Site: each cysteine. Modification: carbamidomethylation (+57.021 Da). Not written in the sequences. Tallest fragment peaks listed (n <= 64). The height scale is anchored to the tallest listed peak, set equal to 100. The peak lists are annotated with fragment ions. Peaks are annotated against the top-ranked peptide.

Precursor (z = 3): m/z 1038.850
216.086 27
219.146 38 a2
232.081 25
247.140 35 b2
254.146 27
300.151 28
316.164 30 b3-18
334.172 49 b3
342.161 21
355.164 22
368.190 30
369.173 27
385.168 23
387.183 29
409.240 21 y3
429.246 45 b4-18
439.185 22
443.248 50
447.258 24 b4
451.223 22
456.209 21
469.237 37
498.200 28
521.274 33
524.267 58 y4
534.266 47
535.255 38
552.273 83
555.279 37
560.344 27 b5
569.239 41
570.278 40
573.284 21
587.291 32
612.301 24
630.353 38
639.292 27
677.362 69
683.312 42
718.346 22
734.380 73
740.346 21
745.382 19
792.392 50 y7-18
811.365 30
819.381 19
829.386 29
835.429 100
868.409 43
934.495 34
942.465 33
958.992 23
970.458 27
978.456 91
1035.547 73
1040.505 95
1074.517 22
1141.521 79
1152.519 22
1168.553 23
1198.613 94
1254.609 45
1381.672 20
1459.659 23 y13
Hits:
  VFSLLLEHDKLM(+15.99)NVEYQATGATNDYVK, probability 0.90
PTMs: oxidation on M12; Chemical formula: C139H216N34O45S; Theoretical neutral mass: 3113.5380 Da; Explained intensity: 16%; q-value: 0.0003; Protein match: Major capsid protein (gp32, A9J7B7); Location: 204-230; Taxon: Pseudomonas phage; Precursor neutral mass: 3113.528 Da

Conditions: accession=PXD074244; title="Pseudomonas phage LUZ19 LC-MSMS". Derived from Pseudomonas phage LUZ19. For digestion, trypsin was used. The instrument was impact II.